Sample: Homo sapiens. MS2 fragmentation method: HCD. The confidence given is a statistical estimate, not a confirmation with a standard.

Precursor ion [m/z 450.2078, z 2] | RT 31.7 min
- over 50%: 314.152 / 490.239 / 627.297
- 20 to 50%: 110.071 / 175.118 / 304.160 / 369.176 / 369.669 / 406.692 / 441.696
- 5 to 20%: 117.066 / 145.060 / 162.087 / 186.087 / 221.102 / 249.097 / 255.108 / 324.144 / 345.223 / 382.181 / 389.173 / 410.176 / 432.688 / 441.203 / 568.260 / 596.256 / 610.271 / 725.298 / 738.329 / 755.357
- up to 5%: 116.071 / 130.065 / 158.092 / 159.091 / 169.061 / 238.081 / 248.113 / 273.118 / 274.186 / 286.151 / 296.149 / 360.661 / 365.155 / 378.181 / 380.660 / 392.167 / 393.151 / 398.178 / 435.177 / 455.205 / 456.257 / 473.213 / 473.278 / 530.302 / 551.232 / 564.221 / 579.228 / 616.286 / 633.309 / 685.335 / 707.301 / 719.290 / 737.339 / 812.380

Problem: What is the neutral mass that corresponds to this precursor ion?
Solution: Evaluating 2 × (m/z − 1.00728) gives 898.401 Da.

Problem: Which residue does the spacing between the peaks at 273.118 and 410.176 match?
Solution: The spacing comes out at 137.058. That corresponds to histidine (H), residue mass 137.059.

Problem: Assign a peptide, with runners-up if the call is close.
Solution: SGQHWER, 99%

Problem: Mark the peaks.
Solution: 110.071 immonium H; 117.066 a2; 145.060 b2; 158.092 y1-NH3; 159.091 immonium W; 175.118 y1; 186.087 GQ internal; 255.108 b3-H2O; 273.118 b3; 286.151 y2-H2O; 296.149 HW-CO internal; 304.160 y2; 314.152 y4²⁺; 324.144 HW internal; 369.176 y5-H2O²⁺; 369.669 y5-NH3²⁺; 378.181 y5²⁺; 382.181 a4; 392.167 b4-H2O; 393.151 b4-NH3; 398.178 y6-NH3²⁺; 406.692 y6²⁺; 410.176 b4; 441.203 precursor-H2O²⁺; 441.696 precursor-NH3²⁺; 473.213 y3-NH3; 490.239 y3; 568.260 a5; 579.228 b5-NH3; 596.256 b5; 610.271 y4-NH3; 627.297 y4; 725.298 b6; 737.339 y5-H2O; 738.329 y5-NH3; 755.357 y5; 812.380 y6

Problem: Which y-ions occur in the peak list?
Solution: y1, y2, y3, y4, y5 and y6.